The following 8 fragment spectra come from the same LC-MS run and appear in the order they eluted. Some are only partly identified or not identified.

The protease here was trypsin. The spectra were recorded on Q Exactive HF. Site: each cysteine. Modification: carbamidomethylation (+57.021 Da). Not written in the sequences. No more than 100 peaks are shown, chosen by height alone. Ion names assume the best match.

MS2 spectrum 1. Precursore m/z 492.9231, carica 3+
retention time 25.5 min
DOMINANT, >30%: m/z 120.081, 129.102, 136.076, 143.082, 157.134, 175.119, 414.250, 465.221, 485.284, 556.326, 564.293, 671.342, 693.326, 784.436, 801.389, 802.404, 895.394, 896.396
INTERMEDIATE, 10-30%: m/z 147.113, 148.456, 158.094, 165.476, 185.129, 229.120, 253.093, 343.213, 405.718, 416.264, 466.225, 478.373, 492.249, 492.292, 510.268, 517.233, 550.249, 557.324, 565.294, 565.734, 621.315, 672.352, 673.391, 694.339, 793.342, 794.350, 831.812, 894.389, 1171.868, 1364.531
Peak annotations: 175.119 y1+, 343.213 y3+, 414.250 y4+, 485.284 y5+, 556.326 y6+, 671.342 y7+, 784.436 y8+, 465.221 b5+, 564.293 b6+, 693.326 b7+, 158.094 y1-NH3+, 466.225 b5+ iso1, 565.294 b6+ iso1
First choice: GHAAQVEIDAAAAPR
P(correct): 99%
PTMs: none; Monoisotopic mass: 1475.7481 Da; Precursor mass error: -0.4 ppm; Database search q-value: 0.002

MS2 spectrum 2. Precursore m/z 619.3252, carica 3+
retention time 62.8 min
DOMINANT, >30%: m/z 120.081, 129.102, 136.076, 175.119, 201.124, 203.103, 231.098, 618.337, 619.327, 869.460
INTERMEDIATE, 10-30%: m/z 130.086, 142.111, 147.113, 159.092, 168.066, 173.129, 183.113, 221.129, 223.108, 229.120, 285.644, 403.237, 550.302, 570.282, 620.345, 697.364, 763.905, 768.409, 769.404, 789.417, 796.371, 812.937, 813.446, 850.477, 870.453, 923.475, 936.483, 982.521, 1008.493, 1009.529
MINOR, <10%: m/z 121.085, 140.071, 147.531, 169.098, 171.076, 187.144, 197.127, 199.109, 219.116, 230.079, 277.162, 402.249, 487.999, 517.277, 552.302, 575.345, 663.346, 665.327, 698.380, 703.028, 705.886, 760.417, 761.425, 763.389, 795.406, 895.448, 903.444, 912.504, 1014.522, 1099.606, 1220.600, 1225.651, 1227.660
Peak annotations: 175.119 y1+, 403.237 y3+, 550.302 y4+, 697.364 y5+, 768.409 y6+, 869.460 y7+, 982.521 y8+, 1225.651 y10+, 705.886 y12++, 812.937 y14++, 231.098 b2+, 203.103 a2+, 120.081 imm(F), 121.085 imm(F) iso1, 813.446 y14++ iso1
First choice: TEVDGKDKITAFFVER at M+1
P(correct): 99%
PTMs: none; Monoisotopic mass: 1853.9523 Da; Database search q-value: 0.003

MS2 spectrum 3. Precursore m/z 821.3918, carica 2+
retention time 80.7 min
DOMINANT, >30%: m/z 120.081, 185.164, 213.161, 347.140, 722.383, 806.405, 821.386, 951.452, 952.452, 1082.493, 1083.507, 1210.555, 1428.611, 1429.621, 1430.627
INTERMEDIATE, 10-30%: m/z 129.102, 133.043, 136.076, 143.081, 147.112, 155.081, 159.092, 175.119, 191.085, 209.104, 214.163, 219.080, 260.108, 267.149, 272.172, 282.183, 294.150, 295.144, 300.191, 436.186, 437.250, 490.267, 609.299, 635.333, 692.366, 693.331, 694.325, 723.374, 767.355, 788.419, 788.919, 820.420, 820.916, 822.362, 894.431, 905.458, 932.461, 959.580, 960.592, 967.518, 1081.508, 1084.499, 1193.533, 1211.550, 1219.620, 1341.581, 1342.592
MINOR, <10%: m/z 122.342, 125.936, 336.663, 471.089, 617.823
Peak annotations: 175.119 y1+, 437.250 y3+, 609.299 y5+, 722.383 y6+, 894.431 y8+, 951.452 y9+, 1082.493 y10+, 1210.555 y11+, 1341.581 y12+, 1428.611 y13+, 213.161 b2+, 300.191 b3+, 1193.533 y11-NH3+, 282.183 b3-H2O+, 185.164 a2+, 191.085 internal SM-CO, 219.080 internal SM, 260.108 internal MQ, 347.140 internal SMQ, 136.076 imm(Y), 214.163 b2+ iso1, 952.452 y9+ iso1, 1211.550 y11+ iso1, 1342.592 y12+ iso1, 1429.621 y13+ iso1, 1430.627 y13+ iso2
First choice: VISMQMGGDLGDVYR at M+1
P(correct): 99%
PTMs: none; Monoisotopic mass: 1639.7698 Da; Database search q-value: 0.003

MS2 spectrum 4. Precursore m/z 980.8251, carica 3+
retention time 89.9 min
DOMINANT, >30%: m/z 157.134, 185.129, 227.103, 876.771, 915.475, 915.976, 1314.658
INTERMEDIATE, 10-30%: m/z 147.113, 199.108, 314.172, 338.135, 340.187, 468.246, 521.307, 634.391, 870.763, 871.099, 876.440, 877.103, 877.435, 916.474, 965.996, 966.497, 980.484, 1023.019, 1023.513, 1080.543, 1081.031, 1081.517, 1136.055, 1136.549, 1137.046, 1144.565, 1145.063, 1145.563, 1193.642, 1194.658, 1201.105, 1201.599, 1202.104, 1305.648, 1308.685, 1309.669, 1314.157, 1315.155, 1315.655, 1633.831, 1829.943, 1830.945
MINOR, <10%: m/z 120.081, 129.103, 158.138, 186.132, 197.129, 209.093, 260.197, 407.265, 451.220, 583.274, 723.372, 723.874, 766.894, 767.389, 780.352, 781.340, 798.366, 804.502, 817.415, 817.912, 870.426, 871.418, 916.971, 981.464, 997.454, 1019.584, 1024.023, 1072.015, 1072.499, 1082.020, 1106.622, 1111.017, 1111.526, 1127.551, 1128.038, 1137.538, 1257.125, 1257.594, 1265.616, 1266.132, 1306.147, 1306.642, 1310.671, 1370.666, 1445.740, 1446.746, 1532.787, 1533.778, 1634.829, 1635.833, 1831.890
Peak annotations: none
First choice: unidentified

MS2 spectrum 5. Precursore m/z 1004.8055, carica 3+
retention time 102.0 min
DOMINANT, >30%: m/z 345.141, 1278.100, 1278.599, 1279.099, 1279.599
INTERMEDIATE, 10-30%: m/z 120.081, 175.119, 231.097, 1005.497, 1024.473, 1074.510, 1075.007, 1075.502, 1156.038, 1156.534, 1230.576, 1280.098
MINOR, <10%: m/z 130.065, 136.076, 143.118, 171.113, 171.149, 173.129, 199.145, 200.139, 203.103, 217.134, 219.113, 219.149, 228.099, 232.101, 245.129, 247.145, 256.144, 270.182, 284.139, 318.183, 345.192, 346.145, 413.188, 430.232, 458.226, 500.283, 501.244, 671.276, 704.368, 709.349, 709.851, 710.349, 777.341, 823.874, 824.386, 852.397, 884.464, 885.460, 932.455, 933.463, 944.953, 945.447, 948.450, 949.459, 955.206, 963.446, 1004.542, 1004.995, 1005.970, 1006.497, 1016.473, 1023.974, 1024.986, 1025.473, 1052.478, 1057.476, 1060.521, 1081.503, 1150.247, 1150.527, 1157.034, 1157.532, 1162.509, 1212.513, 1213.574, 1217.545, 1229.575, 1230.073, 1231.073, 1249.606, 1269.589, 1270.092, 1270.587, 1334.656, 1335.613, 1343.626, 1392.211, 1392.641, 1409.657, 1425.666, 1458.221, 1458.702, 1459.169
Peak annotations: 175.119 y1+, 501.244 y3+, 709.349 y10++, 823.874 y12++, 1023.974 y16++, 1074.510 y17++, 1156.038 y18++, 1229.575 y19++, 1278.100 y20++, 1334.656 y21++, 231.097 b2+, 345.141 b3+, 458.226 b4+, 1269.589 y20-NH3++, 948.450 b8-H2O+, 203.103 a2+, 430.232 a4+, 217.134 internal PF-CO, 245.129 internal PF, 120.081 imm(F), 136.076 imm(Y), 232.101 b2+ iso1, 346.145 b3+ iso1, 709.851 y10++ iso1, 710.349 y10++ iso2, 949.459 b8-H2O+ iso1, 1024.473 y16++ iso1, 1075.007 y17++ iso1, 1075.502 y17++ iso2, 1156.534 y18++ iso1, 1157.034 y18++ iso2, 1157.532 y18++ iso3, 1230.073 y19++ iso1, 1230.576 y19++ iso2, 1231.073 y19++ iso3, 1270.092 y20-NH3++ iso1, 1270.587 y20-NH3++ iso2, 1278.599 y20++ iso1, 1279.099 y20++ iso2, 1279.599 y20++ iso3
First choice: TENLPFYTGSLE(+14.02)NDNLRQEFEYYR
P(correct): 25%
Next best: TENLPFYTGSLEND(+14.02)NLRQEFEYYR (confidence 5%)

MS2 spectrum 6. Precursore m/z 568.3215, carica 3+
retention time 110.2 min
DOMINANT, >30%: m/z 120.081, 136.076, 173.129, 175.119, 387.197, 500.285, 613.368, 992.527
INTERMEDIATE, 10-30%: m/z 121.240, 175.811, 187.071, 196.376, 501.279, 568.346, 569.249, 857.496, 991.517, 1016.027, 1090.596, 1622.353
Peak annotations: 175.119 y1+, 387.197 y3+, 500.285 y4+, 613.368 y5+, 991.517 b9+, 1090.596 b10+
First choice: NGIIHILDDVLLPDR
P(correct): 90%
PTMs: none; Monoisotopic mass: 1701.9414 Da; Precursor mass error: +0.8 ppm; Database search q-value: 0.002

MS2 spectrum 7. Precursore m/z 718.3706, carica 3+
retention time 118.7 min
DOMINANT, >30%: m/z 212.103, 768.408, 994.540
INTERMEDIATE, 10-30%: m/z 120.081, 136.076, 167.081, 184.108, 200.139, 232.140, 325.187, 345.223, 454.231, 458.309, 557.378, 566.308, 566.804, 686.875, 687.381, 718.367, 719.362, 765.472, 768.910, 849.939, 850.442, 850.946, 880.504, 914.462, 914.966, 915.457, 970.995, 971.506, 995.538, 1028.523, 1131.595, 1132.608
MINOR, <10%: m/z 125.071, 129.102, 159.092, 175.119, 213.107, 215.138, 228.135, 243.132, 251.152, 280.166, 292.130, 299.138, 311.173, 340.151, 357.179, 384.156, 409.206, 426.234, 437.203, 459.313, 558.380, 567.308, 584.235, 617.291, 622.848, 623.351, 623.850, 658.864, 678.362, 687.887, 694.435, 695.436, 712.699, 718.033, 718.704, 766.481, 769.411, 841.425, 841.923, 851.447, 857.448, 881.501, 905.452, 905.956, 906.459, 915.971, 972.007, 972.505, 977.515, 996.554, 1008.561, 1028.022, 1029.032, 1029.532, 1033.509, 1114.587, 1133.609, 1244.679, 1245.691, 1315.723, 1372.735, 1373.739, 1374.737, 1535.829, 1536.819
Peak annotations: 175.119 y1+, 232.140 y2+, 345.223 y3+, 458.309 y4+, 557.378 y5+, 694.435 y6+, 765.472 y7+, 880.504 y8+, 994.540 y9+, 1131.595 y10+, 566.308 y10++, 1244.679 y11+, 622.848 y11++, 1028.523 y18++, 212.103 b2+, 977.515 y9-NH3+, 1114.587 y10-NH3+, 184.108 a2+, 718.367 p+++, 251.152 internal LH, 384.156 internal YYG, 136.076 imm(Y), 213.107 b2+ iso1, 459.313 y4+ iso1, 558.380 y5+ iso1, 566.804 y10++ iso1, 567.308 y10++ iso2, 623.351 y11++ iso1, 623.850 y11++ iso2, 695.436 y6+ iso1, 718.704 p+++ iso1, 766.481 y7+ iso1, 881.501 y8+ iso1, 995.538 y9+ iso1, 1029.032 y18++ iso1, 1029.532 y18++ iso2, 1132.608 y10+ iso1, 1133.609 y10+ iso2, 1245.691 y11+ iso1
First choice: PNARYYGSLHNDAHVILGR
P(correct): 99%
PTMs: none; Monoisotopic mass: 2152.0926 Da; Precursor mass error: -1.2 ppm; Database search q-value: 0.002

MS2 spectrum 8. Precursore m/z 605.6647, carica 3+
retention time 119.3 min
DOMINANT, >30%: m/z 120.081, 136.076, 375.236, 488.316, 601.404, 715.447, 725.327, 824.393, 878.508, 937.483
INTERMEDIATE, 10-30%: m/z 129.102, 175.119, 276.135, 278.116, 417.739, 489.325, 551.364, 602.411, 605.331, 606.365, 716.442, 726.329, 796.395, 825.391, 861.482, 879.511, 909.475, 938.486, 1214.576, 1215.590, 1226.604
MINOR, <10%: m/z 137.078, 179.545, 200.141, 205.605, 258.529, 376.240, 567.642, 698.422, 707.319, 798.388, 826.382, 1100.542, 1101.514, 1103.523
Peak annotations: 375.236 y3+, 488.316 y4+, 601.404 y5+, 715.447 y6+, 878.508 y7+, 725.327 b5+, 824.393 b6+, 937.483 b7+, 1100.542 b8+, 1214.576 b9+, 698.422 y6-NH3+, 861.482 y7-NH3+, 707.319 b5-H2O+, 796.395 a6+, 278.116 internal YN, 120.081 imm(F), 136.076 imm(Y), 137.078 imm(Y) iso1, 376.240 y3+ iso1, 602.411 y5+ iso1, 726.329 b5+ iso1, 825.391 b6+ iso1, 879.511 y7+ iso1, 938.486 b7+ iso1
First choice: EYRFEVIYNLLSVR(+14.02)
P(correct): 30%